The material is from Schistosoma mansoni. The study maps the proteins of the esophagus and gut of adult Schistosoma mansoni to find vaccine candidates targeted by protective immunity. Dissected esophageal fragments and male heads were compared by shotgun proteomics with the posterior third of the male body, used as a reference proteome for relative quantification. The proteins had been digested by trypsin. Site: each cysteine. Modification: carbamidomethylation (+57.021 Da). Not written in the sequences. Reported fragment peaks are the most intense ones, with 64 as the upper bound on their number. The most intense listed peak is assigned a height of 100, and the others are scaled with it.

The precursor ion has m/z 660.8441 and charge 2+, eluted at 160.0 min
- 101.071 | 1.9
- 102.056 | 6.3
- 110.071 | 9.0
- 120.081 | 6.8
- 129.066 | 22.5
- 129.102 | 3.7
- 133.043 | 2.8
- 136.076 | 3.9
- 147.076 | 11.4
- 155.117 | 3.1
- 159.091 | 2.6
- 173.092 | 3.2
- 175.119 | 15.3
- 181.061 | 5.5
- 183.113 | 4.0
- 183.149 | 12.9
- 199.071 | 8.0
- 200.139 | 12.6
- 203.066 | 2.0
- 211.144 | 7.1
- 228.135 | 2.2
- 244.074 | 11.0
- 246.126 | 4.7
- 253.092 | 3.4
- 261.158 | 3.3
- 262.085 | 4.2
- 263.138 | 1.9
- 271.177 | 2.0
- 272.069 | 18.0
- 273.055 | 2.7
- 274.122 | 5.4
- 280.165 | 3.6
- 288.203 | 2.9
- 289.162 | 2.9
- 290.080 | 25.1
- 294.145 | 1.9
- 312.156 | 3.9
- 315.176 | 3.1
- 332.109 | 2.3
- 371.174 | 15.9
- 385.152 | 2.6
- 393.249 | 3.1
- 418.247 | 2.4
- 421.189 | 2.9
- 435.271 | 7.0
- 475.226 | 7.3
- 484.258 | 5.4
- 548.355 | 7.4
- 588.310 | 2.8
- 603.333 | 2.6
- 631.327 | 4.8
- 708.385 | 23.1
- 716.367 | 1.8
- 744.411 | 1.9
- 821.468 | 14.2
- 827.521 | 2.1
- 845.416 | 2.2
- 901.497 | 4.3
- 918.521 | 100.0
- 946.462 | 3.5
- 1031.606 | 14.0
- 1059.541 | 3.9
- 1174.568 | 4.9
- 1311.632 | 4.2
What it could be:
1. ECLPLCIFLR 0.99
Mods: only the fixed ones | Monoisotopic mass: 1319.6730 Da | Order not shown by the fragments: E1-C2
Peaks accounted for: 175.119 (y1), 288.203 (y2), 435.271 (y3), 548.355 (y4), 708.385 (y5), 821.468 (y6), 918.521 (y7), 1031.606 (y8), 290.080 (b2), 271.177 (y2-NH3), 418.247 (y3-NH3), 901.497 (y7-NH3), 272.069 (b2-H2O), 385.152 (b3-H2O), 102.056 (a1), 262.085 (a2), 183.149 (internal LP-CO), 211.144 (internal LP), 246.126 (internal CL-CO), 261.158 (internal IF), 274.122 (internal CL), 371.174 (internal CLP), 421.189 (internal CIF), 484.258 (internal CLPL), 631.327 (internal PLCIF), 744.411 (internal PLCIFL), 120.081 (immonium F), 133.043 (immonium C(cam))